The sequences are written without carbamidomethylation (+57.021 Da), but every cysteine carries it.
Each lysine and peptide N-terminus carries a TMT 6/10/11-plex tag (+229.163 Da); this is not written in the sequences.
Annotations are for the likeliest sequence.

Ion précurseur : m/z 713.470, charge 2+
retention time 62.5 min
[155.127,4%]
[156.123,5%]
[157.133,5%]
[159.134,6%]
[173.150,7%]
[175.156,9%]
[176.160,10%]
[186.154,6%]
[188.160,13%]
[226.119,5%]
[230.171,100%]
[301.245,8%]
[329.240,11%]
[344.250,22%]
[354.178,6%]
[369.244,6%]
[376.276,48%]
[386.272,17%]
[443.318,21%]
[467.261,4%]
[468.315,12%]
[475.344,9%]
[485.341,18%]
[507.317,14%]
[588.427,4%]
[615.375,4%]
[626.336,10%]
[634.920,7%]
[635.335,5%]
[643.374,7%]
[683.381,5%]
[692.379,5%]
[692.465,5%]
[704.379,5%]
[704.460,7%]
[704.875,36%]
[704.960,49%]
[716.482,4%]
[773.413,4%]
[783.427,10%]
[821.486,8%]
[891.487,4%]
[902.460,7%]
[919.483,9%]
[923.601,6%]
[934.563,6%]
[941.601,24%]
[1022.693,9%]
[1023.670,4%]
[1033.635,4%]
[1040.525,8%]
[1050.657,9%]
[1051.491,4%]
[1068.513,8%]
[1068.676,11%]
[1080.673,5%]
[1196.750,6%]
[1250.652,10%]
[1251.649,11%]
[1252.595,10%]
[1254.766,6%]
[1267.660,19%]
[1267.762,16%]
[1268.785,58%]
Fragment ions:
376.276	y1
475.344	y2
588.427	y3
716.482	y4
941.601	y6
329.240	b1
485.341	b2
1050.657	b7
1080.673	y7-17
468.315	b2-17
821.486	b5-17
934.563	b6-17
1033.635	b7-17
301.245	a1
704.460	parent-18^2
704.960	parent-17^2
354.178	internal-PQQ
467.261	internal-PQQL
230.171	cleaved tag
Peptide candidates:
#1 VRPQQLVK, probability 99%
Mods: only the fixed ones | Elemental formula: C59[13C]8H118N16[15N]2O15 | Calculated mass: 1424.9233 Da | Matched intensity: 42% | Cleavages seen: 6 of 7 | From protein: Inter-alpha-trypsin inhibitor heavy chain H4 (ITIH4, Q3T052) | Position in protein: 164-171 | Protein's organism: Bos taurus
Looks chimeric with: RQEFEMK (2+, m/z 713.40): y2 507.317, b3 643.374, y4 783.427, b5 919.483, y6 1040.525

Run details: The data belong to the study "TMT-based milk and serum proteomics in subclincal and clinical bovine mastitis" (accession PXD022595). The sample was taken from Bos taurus. BCA protein assay; 35 µg protein reduced (DTT), alkylated (IAA), acetone-precipitated, trypsin-digested; TMT sixplex labelling with pooled internal standard; DDA LC-MS/MS on Q Exactive. Conditions of this sample: material: serum. Proteins were proteolysed with trypsin. Recorded on Q Exactive.